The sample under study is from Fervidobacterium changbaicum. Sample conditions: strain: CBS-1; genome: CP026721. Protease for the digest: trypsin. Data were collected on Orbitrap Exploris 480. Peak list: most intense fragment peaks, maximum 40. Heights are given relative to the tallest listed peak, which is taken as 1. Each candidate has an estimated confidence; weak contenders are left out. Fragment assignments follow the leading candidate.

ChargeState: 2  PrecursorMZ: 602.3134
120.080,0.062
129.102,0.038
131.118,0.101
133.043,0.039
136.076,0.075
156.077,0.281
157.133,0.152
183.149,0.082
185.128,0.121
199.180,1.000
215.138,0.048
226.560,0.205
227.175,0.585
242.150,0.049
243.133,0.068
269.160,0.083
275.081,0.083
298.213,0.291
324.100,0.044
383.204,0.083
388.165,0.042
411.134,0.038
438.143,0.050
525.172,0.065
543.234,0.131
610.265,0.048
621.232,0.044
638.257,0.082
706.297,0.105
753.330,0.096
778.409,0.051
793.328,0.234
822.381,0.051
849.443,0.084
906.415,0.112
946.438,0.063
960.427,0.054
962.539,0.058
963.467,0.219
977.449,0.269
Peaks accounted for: 156.08 (y1 +H) | 269.16 (y2 +I) | 383.20 (y3 +N) | 543.23 (y4 +C(+57.02)) | 706.30 (y5 +Y) | 793.33 (y6 +S) | 906.42 (y7 +L) | 977.45 (y8 +A) | 227.18 (b2 +LI) | 298.21 (b3 +A) | 388.17 (y6-H2O 2+) | 960.43 (y8-NH3) | 199.18 (a2) | 157.13 (int. IA-CO) | 185.13 (int. IA) | 275.08 (int. C(+57.02)N) | 324.10 (int. YC(+57.02)) | 411.13 (int. SYC(+57.02)) | 438.14 (int. YC(+57.02)N) | 525.17 (int. SYC(+57.02)N) | 133.04 (Imm-C(cam)) | 136.08 (Imm-Y)
Assignment: LIALSYC(+57.02)NIH
Chance of being right: 0.99
Mods: carbamidomethylation on C7
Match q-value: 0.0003
Protein match: Neelaredoxin (CBS1_00150, A0ABX5QUM1)
Residues: 96-105
Protein's organism: Fervidobacterium changbaicum
Precursor neutral mass: 1202.612 Da
Specificity: one end was not made by the enzyme